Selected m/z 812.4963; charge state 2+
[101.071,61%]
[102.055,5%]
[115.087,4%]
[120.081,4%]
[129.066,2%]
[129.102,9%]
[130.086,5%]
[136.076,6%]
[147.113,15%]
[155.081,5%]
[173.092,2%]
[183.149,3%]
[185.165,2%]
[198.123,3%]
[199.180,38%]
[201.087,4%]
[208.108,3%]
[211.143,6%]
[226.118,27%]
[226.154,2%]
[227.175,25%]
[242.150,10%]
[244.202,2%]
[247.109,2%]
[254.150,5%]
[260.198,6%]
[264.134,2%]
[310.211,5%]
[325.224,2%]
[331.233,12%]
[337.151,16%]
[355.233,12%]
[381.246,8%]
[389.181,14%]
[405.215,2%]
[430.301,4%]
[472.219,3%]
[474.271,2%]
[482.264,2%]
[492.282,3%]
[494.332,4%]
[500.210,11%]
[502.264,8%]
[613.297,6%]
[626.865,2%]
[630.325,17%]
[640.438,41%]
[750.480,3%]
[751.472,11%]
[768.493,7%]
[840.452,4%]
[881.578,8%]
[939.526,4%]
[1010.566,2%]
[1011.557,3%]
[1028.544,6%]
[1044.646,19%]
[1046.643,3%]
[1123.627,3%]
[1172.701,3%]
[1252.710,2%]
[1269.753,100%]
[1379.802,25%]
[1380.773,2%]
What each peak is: Imm-Q = 101.07, y1-H2O = 129.10, y1-NH3 = 130.09, Imm-Y = 136.08, y1 = 147.11, internal PL-CO = 183.15, internal QP-CO = 198.12, a2 = 199.18, internal PL = 211.14, internal QP = 226.12, b2 = 227.18, internal LQ = 242.15, y2 = 260.20, internal PLV = 310.21, y3 = 331.23, b3 = 355.23, internal PLVA = 381.25, internal PQY = 389.18, internal QYL = 405.22, y4 = 430.30, internal PLVAI = 494.33, internal PQYL = 502.26, y11-NH3^2+ = 626.87, internal PQYLQ = 630.33, y6 = 640.44, y7-NH3 = 751.47, y7 = 768.49, y8 = 881.58, y9 = 1044.65, y10 = 1172.70, y11 = 1269.75
Proposed sequence: LLQPQYLQPLVAIK
Estimated confidence: 99%
Chemical formula: C78H130N18O19
Monoisotopic mass: 1622.9760 Da
Error: +1.3 ppm
Intensity explained: 77%
Source protein: Sodium/potassium-transporting ATPase subunit beta (atp1b1a, Q6NYH5)
Species: Danio rerio
Neutral mass: 1622.978 Da
Residues the ladder does not order: P9-L10

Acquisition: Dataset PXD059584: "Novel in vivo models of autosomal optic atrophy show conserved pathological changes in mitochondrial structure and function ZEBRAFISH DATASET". The analysed material came from Danio rerio. Conditions of this sample: material: larval heads. The sample was digested using trypsin. Instrument = Q Exactive. Note that fragments of known charge are reported as if singly charged.